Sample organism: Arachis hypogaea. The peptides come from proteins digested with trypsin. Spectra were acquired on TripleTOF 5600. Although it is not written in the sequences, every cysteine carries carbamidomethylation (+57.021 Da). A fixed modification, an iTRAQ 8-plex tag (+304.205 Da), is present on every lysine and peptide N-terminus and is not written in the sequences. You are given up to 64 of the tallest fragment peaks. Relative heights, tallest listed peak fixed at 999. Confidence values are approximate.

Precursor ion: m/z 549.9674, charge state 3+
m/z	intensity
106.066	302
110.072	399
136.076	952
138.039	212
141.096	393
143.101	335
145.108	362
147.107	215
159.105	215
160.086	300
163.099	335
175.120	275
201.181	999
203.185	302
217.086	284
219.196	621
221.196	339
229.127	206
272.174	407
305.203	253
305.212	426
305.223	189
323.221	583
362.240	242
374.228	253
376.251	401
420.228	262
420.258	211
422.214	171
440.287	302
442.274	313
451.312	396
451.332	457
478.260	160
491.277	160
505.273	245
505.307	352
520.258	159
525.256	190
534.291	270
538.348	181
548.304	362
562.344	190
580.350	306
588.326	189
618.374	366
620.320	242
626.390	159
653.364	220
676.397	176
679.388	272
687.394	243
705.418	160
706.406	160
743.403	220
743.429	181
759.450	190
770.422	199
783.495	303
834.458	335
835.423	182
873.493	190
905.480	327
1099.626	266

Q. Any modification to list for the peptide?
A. No, there is none to report.

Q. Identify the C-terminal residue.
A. The residue is lysine (K).

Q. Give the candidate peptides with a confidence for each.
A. AEISEAYEK [99%]

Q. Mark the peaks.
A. y1 451.312 | y2 580.350 | y3 743.429 | b1 376.251 | b3 618.374 | b4 705.418 | b5 834.458 | b6 905.480 | y2-H2O 562.344 | b4-H2O 687.394 | Imm-Y 136.076 | cleaved tag 305.212

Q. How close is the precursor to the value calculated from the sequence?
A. With a calculated m/z of 549.9732, the error comes to -10.5 ppm.